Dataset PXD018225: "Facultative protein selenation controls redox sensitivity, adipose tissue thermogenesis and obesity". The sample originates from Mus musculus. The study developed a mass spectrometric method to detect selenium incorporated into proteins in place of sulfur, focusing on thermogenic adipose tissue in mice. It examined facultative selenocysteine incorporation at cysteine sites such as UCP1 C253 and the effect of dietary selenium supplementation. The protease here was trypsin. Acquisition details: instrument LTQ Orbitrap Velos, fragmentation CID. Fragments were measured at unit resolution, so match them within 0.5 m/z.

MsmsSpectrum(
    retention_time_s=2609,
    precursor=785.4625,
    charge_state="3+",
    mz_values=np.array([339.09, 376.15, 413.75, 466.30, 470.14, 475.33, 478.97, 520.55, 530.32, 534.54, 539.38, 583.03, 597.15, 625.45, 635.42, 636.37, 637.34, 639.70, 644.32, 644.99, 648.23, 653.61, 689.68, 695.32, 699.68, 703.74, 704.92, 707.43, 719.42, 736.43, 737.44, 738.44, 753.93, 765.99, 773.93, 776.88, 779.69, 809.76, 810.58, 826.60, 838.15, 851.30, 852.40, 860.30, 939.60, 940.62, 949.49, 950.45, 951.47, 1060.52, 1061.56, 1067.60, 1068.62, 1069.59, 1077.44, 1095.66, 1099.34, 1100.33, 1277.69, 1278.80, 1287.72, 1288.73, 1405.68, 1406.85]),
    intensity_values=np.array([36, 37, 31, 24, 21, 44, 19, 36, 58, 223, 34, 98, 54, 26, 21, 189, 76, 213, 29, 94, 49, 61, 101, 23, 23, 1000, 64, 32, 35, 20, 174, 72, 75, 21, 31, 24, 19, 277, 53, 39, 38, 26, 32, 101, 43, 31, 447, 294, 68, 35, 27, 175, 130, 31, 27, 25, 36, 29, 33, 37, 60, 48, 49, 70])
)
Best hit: (+229.16)-RNNVILQPLQPDTPYK(+229.16)
Reliability: high, 99%
Modifications: a TMT 6/10/11-plex tag on the N-terminus and a TMT 6/10/11-plex tag on K16
Theoretical neutral mass: 2353.3524 Da
Precursor mass error: +5.6 ppm
Bonds covered: 9 of 15
Protein: Collagen alpha-1(XII) chain (Col12a1, Q60847)
Location: 2079-2094
Labelled peaks:
  413.75 b5++
  475.33 y6++
  534.54 b7++
  583.03 b8++
  636.37 y3
  637.34 y3 13C
  639.70 b9++
  644.32 y9++
  703.74 b10++
  719.42 y4-H2O
  737.44 y4
  738.44 y4 13C
  809.76 b12++
  826.60 b5
  852.40 y5
  860.30 b13++
  939.60 b6
  940.62 b6 13C
  949.49 y6
  950.45 y6 13C
  1060.52 y7-NH3
  1061.56 y7-NH3 13C
  1067.60 b7
  1068.62 b7 13C
  1277.69 b9
  1287.72 y9
  1288.73 y9 13C